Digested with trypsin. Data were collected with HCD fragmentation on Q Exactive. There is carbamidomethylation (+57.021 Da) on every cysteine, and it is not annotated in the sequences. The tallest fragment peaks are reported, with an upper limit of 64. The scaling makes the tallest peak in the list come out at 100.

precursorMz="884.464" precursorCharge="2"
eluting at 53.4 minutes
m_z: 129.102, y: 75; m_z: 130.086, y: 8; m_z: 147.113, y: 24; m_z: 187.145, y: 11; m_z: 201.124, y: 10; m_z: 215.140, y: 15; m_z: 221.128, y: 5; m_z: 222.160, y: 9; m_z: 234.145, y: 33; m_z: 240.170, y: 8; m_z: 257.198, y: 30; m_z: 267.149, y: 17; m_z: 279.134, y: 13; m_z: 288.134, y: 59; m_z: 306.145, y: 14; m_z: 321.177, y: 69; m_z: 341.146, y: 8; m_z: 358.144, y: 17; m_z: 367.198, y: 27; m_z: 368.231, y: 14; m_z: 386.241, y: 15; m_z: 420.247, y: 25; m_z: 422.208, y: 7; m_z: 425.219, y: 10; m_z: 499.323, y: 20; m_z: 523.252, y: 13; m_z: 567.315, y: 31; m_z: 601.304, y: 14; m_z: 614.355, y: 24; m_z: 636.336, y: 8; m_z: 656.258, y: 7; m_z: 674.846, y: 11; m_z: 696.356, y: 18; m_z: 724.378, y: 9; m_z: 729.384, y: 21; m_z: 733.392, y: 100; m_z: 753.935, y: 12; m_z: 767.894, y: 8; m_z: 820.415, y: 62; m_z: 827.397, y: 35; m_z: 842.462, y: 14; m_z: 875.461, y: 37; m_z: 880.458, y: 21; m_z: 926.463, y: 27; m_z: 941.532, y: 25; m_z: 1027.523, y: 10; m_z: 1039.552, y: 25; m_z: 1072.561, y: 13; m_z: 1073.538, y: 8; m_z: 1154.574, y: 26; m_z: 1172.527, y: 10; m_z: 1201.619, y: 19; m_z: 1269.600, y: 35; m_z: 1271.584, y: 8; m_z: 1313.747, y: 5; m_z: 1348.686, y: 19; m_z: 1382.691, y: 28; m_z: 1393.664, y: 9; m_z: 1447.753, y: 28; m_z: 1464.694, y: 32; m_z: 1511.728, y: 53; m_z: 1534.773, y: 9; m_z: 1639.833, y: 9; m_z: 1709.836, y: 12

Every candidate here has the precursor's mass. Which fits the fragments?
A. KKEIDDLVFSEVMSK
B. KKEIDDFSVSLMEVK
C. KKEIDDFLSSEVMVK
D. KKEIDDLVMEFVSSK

D
Matches (b and y ions) = 20 for A, 13 for B, 14 for C and 31 for D.

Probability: 99%
Peak assignments: 147.113 (y_1 +K); 234.145 (y_2 +S); 321.177 (y_3 +S); 420.247 (y_4 +V); 567.315 (y_5 +F); 696.356 (y_6 +E); 827.397 (y_7 +M); 926.463 (y_8 +V); 1039.552 (y_9 +L); 1154.574 (y_10 +D); 1269.600 (y_11 +D); 1382.691 (y_12 +I); 1511.728 (y_13 +E); 1639.833 (y_14 +K); 820.415 (y_14^2+); 257.198 (b_2 +KK); 386.241 (b_3 +E); 499.323 (b_4 +I); 614.355 (b_5 +D); 729.384 (b_6 +D); 842.462 (b_7 +L); 941.532 (b_8 +V); 1072.561 (b_9 +M); 1201.619 (b_10 +E); 601.304 (b_10^2+); 1348.686 (b_11 +F); 674.846 (b_11^2+); 1447.753 (b_12 +V); 724.378 (b_12^2+); 1534.773 (b_13 +S); 767.894 (b_13^2+); 129.102 (y_1-18); 130.086 (y_1-17); 240.170 (b_2-17); 368.231 (b_3-18); 875.461 (parent-18^2+)